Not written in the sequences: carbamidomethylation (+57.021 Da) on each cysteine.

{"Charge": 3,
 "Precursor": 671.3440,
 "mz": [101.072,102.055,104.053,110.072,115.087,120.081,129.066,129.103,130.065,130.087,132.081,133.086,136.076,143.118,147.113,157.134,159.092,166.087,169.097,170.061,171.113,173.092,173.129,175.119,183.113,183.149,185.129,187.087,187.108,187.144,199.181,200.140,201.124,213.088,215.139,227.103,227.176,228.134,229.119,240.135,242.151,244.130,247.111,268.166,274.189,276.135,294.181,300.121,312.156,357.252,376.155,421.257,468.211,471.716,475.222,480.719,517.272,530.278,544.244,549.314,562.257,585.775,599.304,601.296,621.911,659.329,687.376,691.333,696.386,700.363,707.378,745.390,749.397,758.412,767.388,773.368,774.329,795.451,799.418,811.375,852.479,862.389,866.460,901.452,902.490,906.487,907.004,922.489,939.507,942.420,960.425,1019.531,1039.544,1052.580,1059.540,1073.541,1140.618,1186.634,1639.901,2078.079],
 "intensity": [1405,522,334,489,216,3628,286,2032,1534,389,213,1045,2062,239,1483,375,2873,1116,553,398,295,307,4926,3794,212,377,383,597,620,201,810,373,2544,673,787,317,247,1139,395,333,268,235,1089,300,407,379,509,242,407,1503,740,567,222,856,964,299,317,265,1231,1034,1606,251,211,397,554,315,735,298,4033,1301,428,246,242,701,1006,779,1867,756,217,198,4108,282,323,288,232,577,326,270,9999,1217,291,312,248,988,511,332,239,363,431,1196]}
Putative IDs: {"VM(+15.99)EVSPDVSISGVFQFVR": "99%"}
Formula: C90H142N22O28S
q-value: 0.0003
Source protein: tRNA ligase phosphodiesterase domain-containing protein (Tb08.26A17.20, Q57XG4)
Neutral mass: 2011.010 Da
Peaks accounted for: 101.072 Imm-Q, 102.055 Imm-E, 104.053 Imm-M, 120.081 Imm-F, 169.097 int VS-H2O, 173.129 int SI-CO, 175.119 y1+, 183.113 b2-CH4SO+, 187.108 int VS, 201.124 int SI, 213.088 int PD, 229.119 int EV, 244.130 int SGV, 247.111 b2+, 274.189 y2+, 276.135 int FQ, 300.121 int SPD, 312.156 b3-CH4SO+, 376.155 b3+, 421.257 y3+, 475.222 b4+, 544.244 b5-H2O+, 549.314 y4+, 562.257 b5+, 599.304 int PDVSIS, 696.386 y5+, 774.329 b7+, 795.451 y6+, 852.479 y7+, 922.489 y8-NH3+, 939.507 y8+, 942.420 b9-H2O+, 960.425 b9+, 1052.580 y9+

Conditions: Organism: Trypanosoma brucei. Recorded for this sample: material: cells; time: bloodstream form. The proteins were cleaved with trypsin. Acquired on Q Exactive. Fragments with a clear isotope pattern were recalculated as singly charged ions.